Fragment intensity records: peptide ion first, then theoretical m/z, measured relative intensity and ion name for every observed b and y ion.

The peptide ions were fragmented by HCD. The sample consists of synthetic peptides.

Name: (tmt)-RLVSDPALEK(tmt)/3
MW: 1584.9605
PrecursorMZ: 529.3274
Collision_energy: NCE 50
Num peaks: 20
193.6393 67 b1 2+
250.1813 13 b2 2+
253.1628 2 y2 2+
299.7155 8 b3 2+
343.2315 21 b4 2+
376.2757 82 y1
386.2713 32 b1
400.7450 100 b5 2+
449.2714 13 b6 2+
484.7899 3 b7 2+
499.3554 10 b2
505.3183 61 y2
598.4238 7 b3
618.4024 31 y3
685.4558 14 b4
689.4395 16 y4
786.4922 12 y5
800.4828 62 b5
897.5355 1 b6
968.5726 3 b7

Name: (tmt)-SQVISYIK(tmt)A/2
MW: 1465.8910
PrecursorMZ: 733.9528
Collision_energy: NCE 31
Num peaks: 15
317.2022 35 b1
445.2608 53 b2
447.3128 54 y2
544.3292 74 b3
560.3969 26 y3
657.4133 60 b4
689.4290 100 b8 2+
723.4603 26 y4
744.4453 28 b5
810.4922 62 y5
907.5087 16 b6
923.5764 36 y6
1020.5927 21 b7
1022.6448 14 y7
1150.7034 9 y8

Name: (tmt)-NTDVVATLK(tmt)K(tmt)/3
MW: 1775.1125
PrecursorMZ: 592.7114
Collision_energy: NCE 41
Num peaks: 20
344.2131 24 b1
376.2757 52 y1
423.8125 6 y3 2+
445.2608 13 b2
474.3363 11 y4 2+
509.8549 12 y5 2+
559.3891 13 y6 2+
560.2878 100 b3
608.9233 12 y7 2+
659.3562 43 b4
666.4368 6 y8 2+
716.9606 6 y9 2+
733.5336 13 y2
758.4246 29 b5
829.4617 24 b6
846.6177 9 y3
930.5094 10 b7
947.6653 16 y4
1018.7025 19 y5
1117.7709 13 y6

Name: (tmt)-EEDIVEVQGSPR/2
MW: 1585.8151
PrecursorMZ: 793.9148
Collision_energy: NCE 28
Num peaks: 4
603.2823 100 b3
643.3522 50 y6
944.4774 50 b6
984.5472 100 y9

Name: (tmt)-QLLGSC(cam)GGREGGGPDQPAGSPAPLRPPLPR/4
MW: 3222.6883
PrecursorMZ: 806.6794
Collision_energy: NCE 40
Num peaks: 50
175.1190 19 y1
272.1717 10 y2
290.1843 2 y5 2+
358.2288 33 b1
368.2348 3 y6 2+
385.2558 2 y3
471.3128 26 b2
473.3033 7 y8 2+
482.3085 3 y4
557.3482 17 y10 2+
579.3613 43 y5
579.8162 7 b9 2+
584.3969 19 b3
600.8642 5 y11 2+
629.3749 7 y12 2+
641.4184 12 b4
644.3375 3 b10 2+
664.8935 5 y13 2+
672.8482 2 b11 2+
701.3589 7 b12 2+
713.4199 36 y14 2+
728.4504 9 b5
729.8697 24 b13 2+
760.4050 3 y23 3+
777.4492 47 y15 2+
779.4121 3 y24 3+
834.9626 3 y16 2+
835.9095 100 b15 2+
880.7735 10 y27 3+
882.4520 5 b25 3+
883.4890 5 y17 2+
888.4811 7 b6
899.9388 45 b16 2+
911.9998 3 y18 2+
918.4682 9 y28 3+
940.5105 3 y19 2+
945.5992 5 y8
948.4652 2 b17 2+
956.1629 7 y29 3+
969.0212 10 y20 2+
983.9838 2 b18 2+
984.8486 2 b28 3+
1002.5240 5 b8
1012.4945 9 b19 2+
1017.1995 5 b29 3+
1033.5425 9 y21 2+
1056.0105 7 b20 2+
1113.6891 10 y10
1140.0554 3 b22 2+
1257.7427 3 y12

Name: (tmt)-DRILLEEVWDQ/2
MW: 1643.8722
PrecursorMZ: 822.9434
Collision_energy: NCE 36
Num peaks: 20
147.0764 26 y1
262.1034 30 y2
345.1971 8 b1
420.7789 5 b5 2+
448.1827 7 y3
485.3002 25 b6 2+
501.2982 6 b2
549.8215 100 b7 2+
599.3557 41 b8 2+
614.3823 2 b3
692.3953 11 b9 2+
727.4664 4 b4
749.9088 61 b10 2+
840.5505 4 b5
969.5930 11 b6
1098.6356 41 b7
1197.7041 18 b8
1300.6896 2 y10
1383.7833 3 b9
1498.8103 5 b10

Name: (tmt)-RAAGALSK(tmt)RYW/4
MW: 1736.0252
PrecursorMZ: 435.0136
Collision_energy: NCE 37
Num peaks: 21
193.6393 46 b1 2+
205.0972 35 y1
229.1579 7 b2 2+
293.1871 13 b4 2+
328.7057 56 b5 2+
368.1605 17 y2
385.2477 40 b6 2+
405.2642 51 b8 3+
428.7637 24 b7 2+
457.3084 6 b2
484.7794 49 y5 2+
541.3214 53 y6 2+
576.8400 30 y7 2+
585.3670 27 b4
605.3507 100 y8 2+
607.3927 17 b8 2+
640.8693 32 y9 2+
656.4041 24 b5
676.3878 32 y10 2+
769.4882 11 b6
856.5202 12 b7

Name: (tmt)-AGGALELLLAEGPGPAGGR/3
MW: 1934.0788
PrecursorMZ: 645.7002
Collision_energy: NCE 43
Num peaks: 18
175.1190 14 y1
229.1295 3 y5 2+
289.1619 6 y3
301.2073 2 b1
360.1990 4 y4
415.2502 3 b3
457.2518 8 y5
486.2874 26 b4
514.2732 6 y6
599.3714 27 b5
611.3260 25 y7
668.3475 35 y8
728.4140 100 b6
797.3900 14 y9
841.4981 53 b7
868.4272 19 y10
954.5822 11 b8
981.5112 10 y11

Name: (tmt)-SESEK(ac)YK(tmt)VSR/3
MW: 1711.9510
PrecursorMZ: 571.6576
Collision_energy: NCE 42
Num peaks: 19
175.1190 100 y1
262.1510 23 y2
317.2022 14 b1
359.7423 3 y4 2+
361.2194 10 y3
441.2740 4 y5 2+
446.2448 23 b2
526.3267 15 y6 2+
533.2769 19 b3
590.8480 3 y7 2+
662.3195 23 b4
676.8768 19 b7 2+
698.8853 4 y9 2+
718.4773 2 y4
726.4109 5 b8 2+
769.9269 21 b9 2+
832.4250 18 b5
881.5406 5 y5
995.4883 6 b6

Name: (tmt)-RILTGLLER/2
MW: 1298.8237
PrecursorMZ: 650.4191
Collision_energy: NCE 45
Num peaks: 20
175.1190 100 y1
304.1616 7 y2
357.2472 9 b4 2+
385.7579 17 b5 2+
386.2713 27 b1
417.2456 4 y3
442.3000 10 b6 2+
498.8420 5 b7 2+
499.3554 5 b2
530.3297 2 y4
563.3633 5 b8 2+
587.3511 8 y5
612.4395 2 b3
688.3988 9 y6
713.4871 1 b4
770.5086 20 b5
801.4828 12 y7
883.5927 13 b6
914.5670 18 y8
996.6767 3 b7